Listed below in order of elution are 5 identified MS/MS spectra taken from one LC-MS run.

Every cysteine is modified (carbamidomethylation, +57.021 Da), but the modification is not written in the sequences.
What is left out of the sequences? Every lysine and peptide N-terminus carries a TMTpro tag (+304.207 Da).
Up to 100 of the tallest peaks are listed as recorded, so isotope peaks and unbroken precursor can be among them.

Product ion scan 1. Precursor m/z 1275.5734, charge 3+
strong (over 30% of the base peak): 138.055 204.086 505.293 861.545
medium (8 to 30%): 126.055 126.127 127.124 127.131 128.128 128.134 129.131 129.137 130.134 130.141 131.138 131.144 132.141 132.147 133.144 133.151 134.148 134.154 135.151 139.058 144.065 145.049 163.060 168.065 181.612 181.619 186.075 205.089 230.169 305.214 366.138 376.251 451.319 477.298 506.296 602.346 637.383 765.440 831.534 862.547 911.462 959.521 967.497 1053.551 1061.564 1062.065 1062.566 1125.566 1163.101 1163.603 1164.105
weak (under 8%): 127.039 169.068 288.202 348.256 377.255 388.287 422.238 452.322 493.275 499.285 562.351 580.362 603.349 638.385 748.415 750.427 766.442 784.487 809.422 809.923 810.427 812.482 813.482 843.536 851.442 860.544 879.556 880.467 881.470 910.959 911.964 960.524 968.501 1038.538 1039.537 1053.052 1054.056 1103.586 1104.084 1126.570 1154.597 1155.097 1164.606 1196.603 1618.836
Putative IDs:
#1 AEPPLN[Glycan:HexNAc2Hex8]ASASDQGEK (90%)
Mods: an N-glycan of composition HexNAc2Hex8 on N6 | Elemental formula: C142[13C]14H256N22[15N]4O82 | Share of listed intensity explained: 77% | Backbone bonds with an ion: 13 of 14 | Residues the ladder does not order: P4-L5
Matched peaks:
| m/z | ion |
|---|---|
| 451.319 | y(1) |
| 580.362 | y(2) |
| 637.383 | y(3) |
| 765.440 | y(4) |
| 880.467 | y(5) |
| 967.497 | y(6) |
| 1038.538 | y(7) |
| 1125.566 | y(8) |
| 1196.603 | y(9) |
| 809.422 | y(13)++ |
| 376.251 | b(1) |
| 505.293 | b(2) |
| 602.346 | b(3) |
| 812.482 | b(5) |
| 562.351 | y(2)-H2O |
| 748.415 | y(4)-NH3 |
| 348.256 | a(1) |
| 477.298 | a(2) |
| 784.487 | a(5) |
| 138.055 | ox HexNAc fragment |
| 144.065 | ox HexNAc fragment |
| 168.065 | ox HexNAc-2H2O |
| 186.075 | ox HexNAc-H2O |
| 204.086 | ox HexNAc |
| 366.138 | ox HexHexNAc |
| 1061.564 | Y0++ |
| 1163.101 | Y1++ |
| 422.238 | PPLN internal |
| 493.275 | PPLNA internal |
| 305.214 | intact tag |
| 126.127 | tag reporter |
| 127.124 | tag reporter |
| 127.131 | tag reporter |
| 128.128 | tag reporter |
| 128.134 | tag reporter |
| 129.131 | tag reporter |
| 129.137 | tag reporter |
| 130.134 | tag reporter |
| 130.141 | tag reporter |
| 131.138 | tag reporter |
| 131.144 | tag reporter |
| 132.141 | tag reporter |
| 132.147 | tag reporter |
| 133.144 | tag reporter |
| 133.151 | tag reporter |
| 134.148 | tag reporter |
| 134.154 | tag reporter |
| 135.151 | tag reporter |
| 139.058 | ox HexNAc fragment iso1 |
| 169.068 | ox HexNAc-2H2O iso1 |
| 205.089 | ox HexNAc iso1 |
| 377.255 | b(1) iso1 |
| 452.322 | y(1) iso1 |
| 506.296 | b(2) iso1 |
| 603.349 | b(3) iso1 |
| 638.385 | y(3) iso1 |
| 766.442 | y(4) iso1 |
| 809.923 | y(13)++ iso1 |
| 810.427 | y(13)++ iso2 |
| 813.482 | b(5) iso1 |
| 881.470 | y(5) iso1 |
| 968.501 | y(6) iso1 |
| 1039.537 | y(7) iso1 |
| 1062.065 | Y0++ iso1 |
| 1062.566 | Y0++ iso2 |
| 1126.570 | y(8) iso1 |
| 1163.603 | Y1++ iso1 |
| 1164.105 | Y1++ iso2 |
| 1164.606 | Y1++ iso3 |

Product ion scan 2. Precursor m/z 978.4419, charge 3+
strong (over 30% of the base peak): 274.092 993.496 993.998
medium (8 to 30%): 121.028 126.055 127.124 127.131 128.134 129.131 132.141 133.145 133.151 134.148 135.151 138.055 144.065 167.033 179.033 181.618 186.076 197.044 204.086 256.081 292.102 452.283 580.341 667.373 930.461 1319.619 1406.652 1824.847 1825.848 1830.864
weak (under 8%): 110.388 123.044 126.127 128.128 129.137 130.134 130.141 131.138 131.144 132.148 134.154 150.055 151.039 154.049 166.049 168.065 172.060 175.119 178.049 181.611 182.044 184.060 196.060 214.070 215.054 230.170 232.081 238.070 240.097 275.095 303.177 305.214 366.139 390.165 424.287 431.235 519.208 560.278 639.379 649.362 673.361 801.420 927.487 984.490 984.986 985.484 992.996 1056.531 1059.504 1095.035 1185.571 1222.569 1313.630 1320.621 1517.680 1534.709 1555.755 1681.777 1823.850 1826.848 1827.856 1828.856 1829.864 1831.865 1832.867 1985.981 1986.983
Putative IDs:
#1 FQS[Glycan:O-HexNAc1Hex1NeuAc2]PYEEQLEQQR (90%)
Mods: O-linked sugar of composition HexNAc1Hex1NeuAc2 on S3 | Elemental formula: C117[13C]7H190N24[15N]2O55 | Share of listed intensity explained: 71% | Backbone bonds with an ion: 12 of 12 | Residues the ladder does not order: none
Matched peaks:
| m/z | ion |
|---|---|
| 175.119 | y(1) |
| 303.177 | y(2) |
| 431.235 | y(3) |
| 560.278 | y(4) |
| 673.361 | y(5) |
| 801.420 | y(6) |
| 930.461 | y(7) |
| 1059.504 | y(8) |
| 1222.569 | y(9) |
| 1319.619 | y(10) |
| 1406.652 | y(11) |
| 1534.709 | y(12) |
| 452.283 | b(1) |
| 580.341 | b(2) |
| 667.373 | b(3) |
| 927.487 | b(5) |
| 1056.531 | b(6) |
| 1185.571 | b(7) |
| 1313.630 | b(8) |
| 1555.755 | b(10) |
| 1517.680 | y(12)-NH3 |
| 649.362 | b(3)-H2O |
| 424.287 | a(1) |
| 639.379 | a(3) |
| 138.055 | ox HexNAc fragment |
| 144.065 | ox HexNAc fragment |
| 168.065 | ox HexNAc-2H2O |
| 186.076 | ox HexNAc-H2O |
| 204.086 | ox HexNAc |
| 274.092 | ox NeuAc-H2O |
| 292.102 | ox NeuAc |
| 366.139 | ox HexHexNAc |
| 993.496 | Y0++ |
| 1095.035 | Y1++ |
| 1985.981 | Y0 |
| 390.165 | PYE internal |
| 519.208 | PYEE internal |
| 305.214 | intact tag |
| 126.127 | tag reporter |
| 127.124 | tag reporter |
| 127.131 | tag reporter |
| 128.128 | tag reporter |
| 128.134 | tag reporter |
| 129.131 | tag reporter |
| 129.137 | tag reporter |
| 130.134 | tag reporter |
| 130.141 | tag reporter |
| 131.138 | tag reporter |
| 131.144 | tag reporter |
| 132.141 | tag reporter |
| 132.148 | tag reporter |
| 133.145 | tag reporter |
| 133.151 | tag reporter |
| 134.148 | tag reporter |
| 134.154 | tag reporter |
| 135.151 | tag reporter |
| 275.095 | ox NeuAc-H2O iso1 |
| 993.998 | Y0++ iso1 |
| 1320.621 | y(10) iso1 |
| 1986.983 | Y0 iso1 |

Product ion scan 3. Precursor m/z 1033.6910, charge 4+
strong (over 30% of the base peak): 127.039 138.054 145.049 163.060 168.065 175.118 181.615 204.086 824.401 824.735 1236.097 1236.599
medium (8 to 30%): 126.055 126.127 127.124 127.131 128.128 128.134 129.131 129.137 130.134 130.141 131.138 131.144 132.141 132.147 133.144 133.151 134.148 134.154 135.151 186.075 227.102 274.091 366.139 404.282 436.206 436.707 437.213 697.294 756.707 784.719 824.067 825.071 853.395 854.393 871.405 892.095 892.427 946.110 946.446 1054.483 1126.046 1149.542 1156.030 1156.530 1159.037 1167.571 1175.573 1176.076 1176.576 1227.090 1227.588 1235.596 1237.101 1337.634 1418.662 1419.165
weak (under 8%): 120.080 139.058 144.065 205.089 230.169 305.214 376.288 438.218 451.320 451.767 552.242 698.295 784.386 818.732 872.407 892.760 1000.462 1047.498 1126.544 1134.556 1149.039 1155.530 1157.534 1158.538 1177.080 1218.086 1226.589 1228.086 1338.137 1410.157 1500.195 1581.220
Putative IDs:
#1 VWNSTFIEDYRDFDR plus an N-glycan near 1865 Da; its composition is open (90%)
Matched peaks:
| m/z | ion |
|---|---|
| 175.118 | y(1) |
| 552.242 | y(4) |
| 871.405 | y(6) |
| 436.206 | y(6)++ |
| 404.282 | b(1) |
| 853.395 | y(6)-H2O |
| 376.288 | a(1) |
| 138.054 | ox HexNAc fragment |
| 144.065 | ox HexNAc fragment |
| 168.065 | ox HexNAc-2H2O |
| 186.075 | ox HexNAc-H2O |
| 204.086 | ox HexNAc |
| 366.139 | ox HexHexNAc |
| 824.067 | Y1+++ |
| 1235.596 | Y1++ |
| 120.080 | imm. F |
| 305.214 | intact tag |
| 126.127 | tag reporter |
| 127.124 | tag reporter |
| 127.131 | tag reporter |
| 128.128 | tag reporter |
| 128.134 | tag reporter |
| 129.131 | tag reporter |
| 129.137 | tag reporter |
| 130.134 | tag reporter |
| 130.141 | tag reporter |
| 131.138 | tag reporter |
| 131.144 | tag reporter |
| 132.141 | tag reporter |
| 132.147 | tag reporter |
| 133.144 | tag reporter |
| 133.151 | tag reporter |
| 134.148 | tag reporter |
| 134.154 | tag reporter |
| 135.151 | tag reporter |
| 139.058 | ox HexNAc fragment iso1 |
| 205.089 | ox HexNAc iso1 |
| 436.707 | y(6)++ iso1 |
| 824.401 | Y1+++ iso1 |
| 824.735 | Y1+++ iso2 |
| 825.071 | Y1+++ iso3 |
| 854.393 | y(6)-H2O iso1 |
| 872.407 | y(6) iso1 |
| 1236.097 | Y1++ iso1 |
| 1236.599 | Y1++ iso2 |
| 1237.101 | Y1++ iso3 |

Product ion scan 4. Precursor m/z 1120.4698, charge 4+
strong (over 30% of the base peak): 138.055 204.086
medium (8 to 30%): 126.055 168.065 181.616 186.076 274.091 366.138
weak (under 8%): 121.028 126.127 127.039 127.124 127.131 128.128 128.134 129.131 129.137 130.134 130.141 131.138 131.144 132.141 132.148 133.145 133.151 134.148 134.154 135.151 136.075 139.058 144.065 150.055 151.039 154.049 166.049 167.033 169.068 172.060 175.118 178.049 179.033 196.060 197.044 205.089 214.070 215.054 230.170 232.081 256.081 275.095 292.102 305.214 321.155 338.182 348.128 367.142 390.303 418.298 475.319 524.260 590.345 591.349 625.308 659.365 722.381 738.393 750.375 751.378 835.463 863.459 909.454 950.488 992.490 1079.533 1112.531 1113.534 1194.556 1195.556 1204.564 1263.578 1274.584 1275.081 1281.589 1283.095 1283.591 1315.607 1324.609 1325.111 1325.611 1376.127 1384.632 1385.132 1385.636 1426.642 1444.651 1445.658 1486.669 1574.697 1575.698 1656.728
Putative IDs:
#1 LGDCISEDSYPDGN[Glycan:HexNAc4Hex5NeuAc1]ITWYR (90%)
Mods: an N-glycan of composition HexNAc4Hex5NeuAc1 on N14 | Elemental formula: C179[13C]7H285N31[15N]2O91S | Share of listed intensity explained: 76% | Backbone bonds with an ion: 15 of 18 | Residues the ladder does not order: G2-D3, P11-D12, G13-N14
Matched peaks:
| m/z | ion |
|---|---|
| 175.118 | y(1) |
| 338.182 | y(2) |
| 524.260 | y(3) |
| 625.308 | y(4) |
| 738.393 | y(5) |
| 909.454 | y(7) |
| 418.298 | b(1) |
| 590.345 | b(3) |
| 750.375 | b(4) |
| 863.459 | b(5) |
| 950.488 | b(6) |
| 1079.533 | b(7) |
| 1194.556 | b(8) |
| 1281.589 | b(9) |
| 1444.651 | b(10) |
| 1656.728 | b(12) |
| 1263.578 | b(9)-H2O |
| 1426.642 | b(10)-H2O |
| 390.303 | a(1) |
| 722.381 | a(4) |
| 835.463 | a(5) |
| 138.055 | ox HexNAc fragment |
| 144.065 | ox HexNAc fragment |
| 168.065 | ox HexNAc-2H2O |
| 186.076 | ox HexNAc-H2O |
| 204.086 | ox HexNAc |
| 274.091 | ox NeuAc-H2O |
| 292.102 | ox NeuAc |
| 366.138 | ox HexHexNAc |
| 1283.095 | Y0++ |
| 1384.632 | Y1++ |
| 136.075 | imm. Y |
| 305.214 | intact tag |
| 126.127 | tag reporter |
| 127.124 | tag reporter |
| 127.131 | tag reporter |
| 128.128 | tag reporter |
| 128.134 | tag reporter |
| 129.131 | tag reporter |
| 129.137 | tag reporter |
| 130.134 | tag reporter |
| 130.141 | tag reporter |
| 131.138 | tag reporter |
| 131.144 | tag reporter |
| 132.141 | tag reporter |
| 132.148 | tag reporter |
| 133.145 | tag reporter |
| 133.151 | tag reporter |
| 134.148 | tag reporter |
| 134.154 | tag reporter |
| 135.151 | tag reporter |
| 139.058 | ox HexNAc fragment iso1 |
| 169.068 | ox HexNAc-2H2O iso1 |
| 205.089 | ox HexNAc iso1 |
| 275.095 | ox NeuAc-H2O iso1 |
| 367.142 | ox HexHexNAc iso1 |
| 591.349 | b(3) iso1 |
| 751.378 | b(4) iso1 |
| 1195.556 | b(8) iso1 |
| 1283.591 | Y0++ iso1 |
| 1385.132 | Y1++ iso1 |
| 1385.636 | Y1++ iso2 |
| 1445.658 | b(10) iso1 |

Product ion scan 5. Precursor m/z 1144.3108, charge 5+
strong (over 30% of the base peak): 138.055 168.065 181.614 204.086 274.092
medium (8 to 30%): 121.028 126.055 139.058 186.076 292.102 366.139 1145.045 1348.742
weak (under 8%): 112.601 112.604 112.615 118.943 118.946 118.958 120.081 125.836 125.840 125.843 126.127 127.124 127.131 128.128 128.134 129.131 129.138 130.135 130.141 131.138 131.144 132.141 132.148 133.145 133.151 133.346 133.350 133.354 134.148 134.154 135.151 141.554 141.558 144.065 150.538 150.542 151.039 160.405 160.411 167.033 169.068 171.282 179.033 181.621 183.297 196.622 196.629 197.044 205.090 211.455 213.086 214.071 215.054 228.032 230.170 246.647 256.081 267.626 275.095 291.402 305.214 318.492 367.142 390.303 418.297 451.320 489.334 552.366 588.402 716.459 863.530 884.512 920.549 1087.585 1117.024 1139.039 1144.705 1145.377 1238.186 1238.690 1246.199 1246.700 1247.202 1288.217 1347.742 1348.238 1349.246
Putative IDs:
#1 IAVQFGPGFSWIAN[Glycan:HexNAc6Hex7NeuAc3]FTK (90%)
Mods: an N-glycan of composition HexNAc6Hex7NeuAc3 on N14 | Elemental formula: C231[13C]14H380N32[15N]4O117 | Share of listed intensity explained: 68% | Backbone bonds with an ion: 9 of 16 | Residues the ladder does not order: P7-I12, A13-F15
Matched peaks:
| m/z | ion |
|---|---|
| 451.320 | y(1) |
| 552.366 | y(2) |
| 884.512 | y(5) |
| 418.297 | b(1) |
| 489.334 | b(2) |
| 588.402 | b(3) |
| 716.459 | b(4) |
| 863.530 | b(5) |
| 920.549 | b(6) |
| 390.303 | a(1) |
| 138.055 | ox HexNAc fragment |
| 144.065 | ox HexNAc fragment |
| 168.065 | ox HexNAc-2H2O |
| 186.076 | ox HexNAc-H2O |
| 204.086 | ox HexNAc |
| 274.092 | ox NeuAc-H2O |
| 292.102 | ox NeuAc |
| 366.139 | ox HexHexNAc |
| 1246.199 | Y0++ |
| 1347.742 | Y1++ |
| 120.081 | imm. F |
| 305.214 | intact tag |
| 126.127 | tag reporter |
| 127.124 | tag reporter |
| 127.131 | tag reporter |
| 128.128 | tag reporter |
| 128.134 | tag reporter |
| 129.131 | tag reporter |
| 129.138 | tag reporter |
| 130.135 | tag reporter |
| 130.141 | tag reporter |
| 131.138 | tag reporter |
| 131.144 | tag reporter |
| 132.141 | tag reporter |
| 132.148 | tag reporter |
| 133.145 | tag reporter |
| 133.151 | tag reporter |
| 134.148 | tag reporter |
| 134.154 | tag reporter |
| 135.151 | tag reporter |
| 139.058 | ox HexNAc fragment iso1 |
| 169.068 | ox HexNAc-2H2O iso1 |
| 205.090 | ox HexNAc iso1 |
| 275.095 | ox NeuAc-H2O iso1 |
| 367.142 | ox HexHexNAc iso1 |
| 1246.700 | Y0++ iso1 |
| 1247.202 | Y0++ iso2 |
| 1348.238 | Y1++ iso1 |
| 1348.742 | Y1++ iso2 |
| 1349.246 | Y1++ iso3 |

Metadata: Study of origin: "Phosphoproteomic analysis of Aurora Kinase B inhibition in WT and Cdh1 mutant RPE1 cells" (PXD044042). This sample is of Homo sapiens origin. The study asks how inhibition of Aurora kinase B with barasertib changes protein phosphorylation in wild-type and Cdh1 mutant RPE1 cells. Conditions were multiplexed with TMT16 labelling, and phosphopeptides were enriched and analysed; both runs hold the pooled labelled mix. Experimental condition: strain: RPE1; material: cells; tmt mix: wild type and Cdh1 mutant, barasertib and untreated. Peptides were produced with trypsin as the protease. Acquired on Orbitrap Eclipse with HCD.